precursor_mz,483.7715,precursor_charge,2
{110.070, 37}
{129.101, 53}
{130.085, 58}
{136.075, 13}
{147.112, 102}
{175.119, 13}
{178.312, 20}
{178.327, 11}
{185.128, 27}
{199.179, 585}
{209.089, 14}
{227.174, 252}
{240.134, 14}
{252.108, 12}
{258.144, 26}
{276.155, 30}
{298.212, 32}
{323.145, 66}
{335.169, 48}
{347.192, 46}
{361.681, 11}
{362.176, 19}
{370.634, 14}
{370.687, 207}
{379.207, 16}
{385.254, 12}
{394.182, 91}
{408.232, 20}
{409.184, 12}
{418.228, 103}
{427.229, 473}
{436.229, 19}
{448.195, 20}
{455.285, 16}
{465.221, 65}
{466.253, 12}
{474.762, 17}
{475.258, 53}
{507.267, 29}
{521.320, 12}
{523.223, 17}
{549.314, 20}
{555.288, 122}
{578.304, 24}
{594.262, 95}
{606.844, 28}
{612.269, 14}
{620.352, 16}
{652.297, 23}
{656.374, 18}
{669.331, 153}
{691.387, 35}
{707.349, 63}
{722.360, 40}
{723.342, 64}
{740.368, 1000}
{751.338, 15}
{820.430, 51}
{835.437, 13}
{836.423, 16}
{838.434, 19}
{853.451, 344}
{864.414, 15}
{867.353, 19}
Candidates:
1. ILANHAAEK	secure, 99%
Modified residues: none
Precursor mass error: -1.0 ppm
Explained intensity: 87%
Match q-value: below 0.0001
Protein match: Adenosine kinase (FGENESH: predicted gene_1.17, A0A0K3CAI2)
Position in protein: 177-185
Taxon: Rhodotorula toruloides
Specificity: one end was not made by the enzyme
Order not fixed by the main ion series: none
Identified fragments: 740.368 (y7+) | 199.179 (a2+) | 427.229 (y8++) | 853.451 (y8+) | 227.174 (b2+) | 370.687 (y7++) | 669.331 (y6+) | 555.288 (y5+) | 418.228 (y4+) | 147.112 (y1+) | 394.182 (ANHA internal) | 323.145 (ANH internal) | 723.342 (y7-NH3+) | 130.085 (y1-NH3+) | 475.258 (precursor-NH3++) | 129.101 (y1-H2O+) | 820.430 (b8+) | 335.169 (y6++) | 347.192 (y3+) | 722.360 (y7-H2O+) | 110.070 (Imm-H) | 691.387 (b7+) | 298.212 (b3+) | 276.155 (y2+) | 185.128 (LA internal) | 258.144 (y2-H2O+) | 549.314 (b5+) | 362.176 (y7-NH3++) | 436.229 (LANH internal) | 474.762 (precursor-H2O++) | 836.423 (y8-NH3+) | 620.352 (b6+) | 835.437 (y8-H2O+) | 521.320 (a5+) | 409.184 (HAAE internal) | 252.108 (NH internal) | 361.681 (y7-H2O++)

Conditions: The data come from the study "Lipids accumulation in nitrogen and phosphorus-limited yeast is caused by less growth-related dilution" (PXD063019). Species listed for the study: Yarrowia lipolytica and Rhodotorula toruloides. Sample conditions: strain: IFO0880; material: cells; method: label-free data-dependent acquisition, Orbitrap Fusion Lumos. Proteolysis was carried out with trypsin. Frag. method: HCD.